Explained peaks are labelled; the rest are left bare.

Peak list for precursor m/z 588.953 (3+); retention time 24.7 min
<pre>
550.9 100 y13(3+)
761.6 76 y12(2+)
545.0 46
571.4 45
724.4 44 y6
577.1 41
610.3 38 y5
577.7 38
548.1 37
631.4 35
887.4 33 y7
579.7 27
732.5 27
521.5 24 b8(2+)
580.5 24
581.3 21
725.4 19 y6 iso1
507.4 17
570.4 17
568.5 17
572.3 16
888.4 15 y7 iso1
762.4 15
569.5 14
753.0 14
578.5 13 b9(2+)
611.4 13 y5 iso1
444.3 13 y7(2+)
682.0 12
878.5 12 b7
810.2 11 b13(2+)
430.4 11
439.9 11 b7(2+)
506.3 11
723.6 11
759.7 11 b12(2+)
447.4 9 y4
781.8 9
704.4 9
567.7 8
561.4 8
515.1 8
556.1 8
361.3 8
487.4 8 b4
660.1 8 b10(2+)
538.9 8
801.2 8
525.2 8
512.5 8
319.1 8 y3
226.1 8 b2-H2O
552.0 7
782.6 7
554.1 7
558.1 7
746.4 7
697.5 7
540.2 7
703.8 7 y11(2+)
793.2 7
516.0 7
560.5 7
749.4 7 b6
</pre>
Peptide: DKDKVYEYNYQATK 99%
Mods: none
Chemical formula: C79H117N19O27
Backbone bonds with an ion: 12 of 13
Measured neutral mass: 1763.837 Da
Order taken from the database: V5-Y6

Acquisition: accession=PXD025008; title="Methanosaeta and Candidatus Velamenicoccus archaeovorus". Recorded for this sample: run type: fraction series; organism: Methanosaeta and Candidatus Velamenicoccus archaeovorus (enrichment culture); material: cells; medium: methanogenic medium with limonene as carbon source; fraction: gel slice 10. Enzyme used for proteolysis: trypsin. Instrument: LTQ Orbitrap Velos (fragmentation by CID). The fragment scans are low resolution (about ±0.5 m/z).